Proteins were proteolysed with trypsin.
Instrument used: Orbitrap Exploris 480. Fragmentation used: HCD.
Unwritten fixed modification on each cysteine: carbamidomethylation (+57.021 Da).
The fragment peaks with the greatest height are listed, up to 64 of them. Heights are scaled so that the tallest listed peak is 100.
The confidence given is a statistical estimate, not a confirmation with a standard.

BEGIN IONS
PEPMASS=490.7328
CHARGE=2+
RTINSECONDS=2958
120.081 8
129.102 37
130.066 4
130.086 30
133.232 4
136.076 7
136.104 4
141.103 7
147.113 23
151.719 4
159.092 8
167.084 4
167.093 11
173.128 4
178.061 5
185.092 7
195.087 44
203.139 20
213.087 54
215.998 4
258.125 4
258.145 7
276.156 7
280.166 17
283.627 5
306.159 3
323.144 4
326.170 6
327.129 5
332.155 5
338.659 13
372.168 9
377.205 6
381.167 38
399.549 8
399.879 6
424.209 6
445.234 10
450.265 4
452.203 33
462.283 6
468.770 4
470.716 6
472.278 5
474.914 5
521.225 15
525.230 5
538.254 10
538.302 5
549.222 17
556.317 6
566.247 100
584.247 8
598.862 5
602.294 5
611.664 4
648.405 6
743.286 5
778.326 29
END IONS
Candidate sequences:
* GHWANPDLA - 98%
Molecular formula: C44H61N13O13; Theoretical neutral mass: 979.4512 Da; Explained intensity: 56%; Bonds covered: 6 of 8; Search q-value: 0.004; Measured neutral mass: 979.451 Da; Order taken from the database: G1-H2, L8-A9
What each peak is: imm. W 159.092; a2 167.093; int PD-CO 185.092; b2 195.087; y2 203.139; int PD 213.087; int WA 258.125; b5++ 283.627; b6-H2O++ 323.144; int PDL 326.170; int NPD 327.129; b6++ 332.155; int WAN 372.168; b3 381.167; a4 424.209; b4 452.203; a5 538.254; b5-NH3 549.222; b5 566.247; b7 778.326